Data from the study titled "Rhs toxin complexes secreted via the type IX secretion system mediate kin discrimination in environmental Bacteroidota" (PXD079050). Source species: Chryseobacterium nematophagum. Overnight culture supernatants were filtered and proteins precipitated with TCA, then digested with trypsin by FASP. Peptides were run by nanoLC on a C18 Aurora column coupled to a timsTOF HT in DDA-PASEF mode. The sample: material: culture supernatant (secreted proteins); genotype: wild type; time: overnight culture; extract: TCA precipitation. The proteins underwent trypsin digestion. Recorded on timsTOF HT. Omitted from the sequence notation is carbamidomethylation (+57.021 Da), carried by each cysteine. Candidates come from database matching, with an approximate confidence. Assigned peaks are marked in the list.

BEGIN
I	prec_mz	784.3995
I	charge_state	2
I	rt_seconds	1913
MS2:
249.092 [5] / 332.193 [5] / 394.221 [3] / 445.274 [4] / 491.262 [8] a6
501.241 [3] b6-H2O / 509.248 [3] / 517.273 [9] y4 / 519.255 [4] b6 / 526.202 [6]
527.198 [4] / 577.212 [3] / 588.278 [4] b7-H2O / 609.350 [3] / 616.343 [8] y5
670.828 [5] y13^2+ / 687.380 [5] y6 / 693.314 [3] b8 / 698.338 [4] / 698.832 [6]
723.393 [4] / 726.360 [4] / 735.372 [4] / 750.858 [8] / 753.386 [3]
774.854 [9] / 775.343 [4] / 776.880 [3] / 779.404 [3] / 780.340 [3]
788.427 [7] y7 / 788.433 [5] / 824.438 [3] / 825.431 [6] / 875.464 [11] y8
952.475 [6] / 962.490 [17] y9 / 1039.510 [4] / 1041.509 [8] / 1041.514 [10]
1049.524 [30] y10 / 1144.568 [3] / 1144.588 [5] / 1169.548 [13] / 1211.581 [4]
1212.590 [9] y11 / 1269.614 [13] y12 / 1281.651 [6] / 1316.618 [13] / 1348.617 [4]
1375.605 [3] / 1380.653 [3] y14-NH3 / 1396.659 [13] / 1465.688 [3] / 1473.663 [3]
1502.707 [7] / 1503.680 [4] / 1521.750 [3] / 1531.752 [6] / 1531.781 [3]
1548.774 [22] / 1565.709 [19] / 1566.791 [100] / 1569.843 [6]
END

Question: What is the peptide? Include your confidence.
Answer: GLGAGYSSSTAVDNIR (0.90)

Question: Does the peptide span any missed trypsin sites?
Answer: None present.

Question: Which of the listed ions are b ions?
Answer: b6 and b8.

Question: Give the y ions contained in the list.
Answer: y4, y5, y6, y7, y8, y9, y10, y11, y12 and y13.